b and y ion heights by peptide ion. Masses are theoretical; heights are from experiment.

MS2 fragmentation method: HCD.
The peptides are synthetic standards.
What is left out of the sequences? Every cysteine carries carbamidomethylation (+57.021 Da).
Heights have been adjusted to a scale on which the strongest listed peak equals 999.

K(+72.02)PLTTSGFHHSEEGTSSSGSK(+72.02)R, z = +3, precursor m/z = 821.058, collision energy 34
175.119 239 y1
298.176 330 b2
411.260 795 b3
710.819 395 y13++
757.409 999 b7
779.348 289 y14++
780.385 295 y7
924.909 259 y17++
938.454 451 y9
975.433 701 y18++
1025.957 556 y19++
1041.536 241 b9
1082.499 487 y20++
1131.025 812 y21++
1196.539 337 y11
1283.571 925 y12
1420.630 383 y13

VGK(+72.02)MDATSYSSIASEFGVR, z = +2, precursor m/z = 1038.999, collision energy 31
175.119 168 y1
274.187 32 y2
331.209 175 y3
357.213 999 b3
478.277 176 y4
483.256 13 y9++
488.254 129 b4
513.234 8 b9++
603.281 135 b5
607.320 81 y5
674.318 111 b6
692.327 6 b13++
694.352 195 y6
702.344 20 y13++
765.389 324 y7
775.365 60 b7
862.398 28 b8
878.473 93 y8
951.943 9 b18++
960.954 20 y17++
965.505 167 y9
1025.461 4 b9
1052.537 437 y10
1112.493 1 b10
1215.600 284 y11
1302.632 502 y12
1312.609 6 b12
1383.646 8 b13
1403.680 341 y13
1470.678 3 b14
1474.717 207 y14
1589.744 227 y15
1720.785 107 y16
1746.789 3 b16
1920.901 1 y17

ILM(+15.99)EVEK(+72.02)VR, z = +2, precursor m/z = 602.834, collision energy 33
175.119 156 y1
227.175 120 b2
274.187 57 y2
302.177 5 y4++
351.711 8 y5++
374.211 52 b3
474.303 112 y3
489.750 74 y7++
503.253 20 b4
546.292 28 y8++
602.322 17 b5
603.346 999 y4
702.414 296 y5
831.457 490 y6
978.492 303 y7
1091.577 47 y8

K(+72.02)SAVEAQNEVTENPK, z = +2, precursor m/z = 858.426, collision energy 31
147.113 157 y1
244.166 348 y2
288.155 317 b2
358.208 997 y3
359.193 999 b3
458.261 154 b4
487.251 87 y4
515.246 23 b9++
587.304 3 b5
588.299 269 y5
615.304 254 b11++
658.341 68 b6
687.367 215 y6
786.399 20 b7
930.453 28 y8
1029.485 12 b9
1058.511 55 y9
1129.548 68 y10
1258.591 95 y11
1357.659 30 y12
1358.643 20 b12
1428.697 12 y13

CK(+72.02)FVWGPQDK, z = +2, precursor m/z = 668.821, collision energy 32
147.113 302 y1
262.140 402 y2
361.154 13 b2
390.198 58 y3
487.251 424 y4
508.222 12 b3
544.273 974 y5
730.352 999 y6
829.420 347 y7
850.392 19 b6
947.444 12 b7
976.489 843 y8
1176.605 57 y9

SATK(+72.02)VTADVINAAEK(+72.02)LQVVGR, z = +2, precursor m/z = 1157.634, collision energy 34
159.076 43 b2
175.119 999 y1
232.140 187 y2
331.209 128 y3
430.277 97 y4
460.240 64 b4
558.336 78 y5
559.309 96 b5
671.420 117 y6
871.536 128 y7
1071.616 136 y9
1142.653 150 y10
1256.696 256 y11
1369.780 250 y12
1468.848 152 y13
1583.875 126 y14
1654.912 136 y15
1755.960 213 y16
1756.933 259 b16
1855.028 73 y17

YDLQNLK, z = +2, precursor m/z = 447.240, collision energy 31
147.113 238 y1
260.197 97 y2
279.098 451 b2
308.195 11 y5++
374.240 308 y3
392.182 41 b3
502.298 242 y4
520.240 18 b4
615.382 889 y5
634.283 13 b5
730.409 999 y6
747.367 1 b6

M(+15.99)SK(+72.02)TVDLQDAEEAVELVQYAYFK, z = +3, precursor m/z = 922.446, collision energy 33
147.113 644 y1
235.075 137 b2
294.181 876 y2
432.213 293 b7++
435.191 822 b3
457.245 999 y3
496.242 193 b8++
528.282 661 y4
536.238 354 b4
553.755 445 b9++
589.274 198 b10++
635.307 459 b5
691.345 737 y5
750.334 682 b6
803.369 201 b14++
819.404 281 y6
863.418 431 b7
918.472 840 y7
991.477 311 b8
1031.556 522 y8
1106.503 226 b9
1160.599 754 y9
1259.667 266 y10
1330.704 292 y11

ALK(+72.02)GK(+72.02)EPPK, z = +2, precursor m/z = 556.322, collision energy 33
147.113 90 y1
185.128 135 b2
244.166 172 y2
341.218 999 y3
385.245 193 b3
442.266 13 b4
464.261 367 y7++
470.261 86 y4
520.803 90 y8++
642.382 21 b5
670.377 60 y5
727.398 883 y6
771.425 53 b6
868.477 5 b7
927.515 602 y7
965.530 6 b8
1040.599 18 y8

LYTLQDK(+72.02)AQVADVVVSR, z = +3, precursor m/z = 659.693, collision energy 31
175.119 277 y1
262.151 211 y2
277.155 307 b2
361.219 228 y3
378.202 147 b3
460.288 438 y4
467.748 45 b7++
491.286 15 b4
559.356 562 y5
616.830 114 b10++
619.345 13 b5
674.383 692 y6
734.372 103 b6
745.420 999 y7
800.439 29 y14++
844.489 486 y8
972.547 122 y9
1005.525 112 b8
1043.584 80 y10
1133.584 110 b9

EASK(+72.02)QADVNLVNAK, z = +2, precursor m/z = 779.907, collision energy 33
147.113 240 y1
201.087 110 b2
218.150 270 y2
288.119 58 b3
332.193 695 y3
431.261 423 y4
544.345 131 y5
658.388 355 y6
715.386 99 y13++
757.457 283 y7
872.484 548 y8
943.521 999 y9
1071.579 658 y10
1271.695 53 y11

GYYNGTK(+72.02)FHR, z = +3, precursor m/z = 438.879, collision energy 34
175.119 999 y1
221.092 92 b2
312.178 356 y2
330.185 85 y4++
380.709 52 y5++
409.219 110 y6++
459.246 496 y3
466.241 56 y7++
547.773 35 y8++
659.362 355 y4
760.410 176 y5
817.432 502 y6
931.474 221 y7

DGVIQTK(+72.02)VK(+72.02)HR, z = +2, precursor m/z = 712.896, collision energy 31
173.056 58 b2
175.119 999 y1
272.124 683 b3
312.178 121 y2
385.208 45 b4
456.767 43 y6++
512.294 335 y3
520.796 16 y7++
577.338 180 y8++
611.362 96 y4
614.314 30 b6
655.383 43 y10++
811.478 369 y5
814.430 45 b7
912.526 401 y6
1040.585 338 y7
1153.669 201 y8